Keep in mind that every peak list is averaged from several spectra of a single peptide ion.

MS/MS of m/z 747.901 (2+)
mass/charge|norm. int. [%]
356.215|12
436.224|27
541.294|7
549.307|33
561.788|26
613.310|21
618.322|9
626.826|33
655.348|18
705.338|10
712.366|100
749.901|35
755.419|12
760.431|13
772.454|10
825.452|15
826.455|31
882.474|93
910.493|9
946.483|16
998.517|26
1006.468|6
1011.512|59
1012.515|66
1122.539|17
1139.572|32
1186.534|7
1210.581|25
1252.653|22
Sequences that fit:
  IELQEGIYLFNR - secure
Mods: none | Calculated mass: 1493.7878 Da | Matched intensity: 70% | Order taken from the database: I1-E2, F10-R12
Annotation:
436.224	y3
549.307	y4
712.366	y5
825.452	y6
882.474	y7
1011.512	y8
1139.572	y9
1252.653	y10
626.826	y10^2+
356.215	b3
613.310	b5
946.483	b8
1122.539	y9-17
618.322	y10-17^2+
1012.515	y8 isotope

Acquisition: Species: Zea mays. The fragmentation method was CID.